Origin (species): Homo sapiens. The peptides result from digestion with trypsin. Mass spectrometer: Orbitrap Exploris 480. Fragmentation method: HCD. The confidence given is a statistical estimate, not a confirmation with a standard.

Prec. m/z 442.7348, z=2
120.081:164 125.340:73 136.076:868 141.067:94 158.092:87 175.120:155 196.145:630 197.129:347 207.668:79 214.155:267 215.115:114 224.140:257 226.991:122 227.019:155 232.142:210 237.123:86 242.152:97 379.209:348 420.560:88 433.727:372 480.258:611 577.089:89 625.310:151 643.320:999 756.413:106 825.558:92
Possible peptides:
1) QLYTFGR (99%)
Formula: C41H61N11O11
Precursor mass error: -0.2 ppm
Matched intensity: 72%
Bond coverage: 6 of 6
Protein: Tuftelin-interacting protein 11 (TFIP11, Q9UBB9)
Species: Homo sapiens
Precursor neutral mass: 883.455 Da
Interpreted peaks: 175.120 [y1 +R]; 232.142 [y2 +G]; 379.209 [y3 +F]; 480.258 [y4 +T]; 643.320 [y5 +Y]; 756.413 [y6 +L]; 242.152 [b2 +QL]; 158.092 [y1-NH3]; 215.115 [y2-NH3]; 625.310 [y5-H2O]; 224.140 [b2-H2O]; 214.155 [a2]; 433.727 [prec-H2O++]; 120.081 [F immonium]; 136.076 [Y immonium]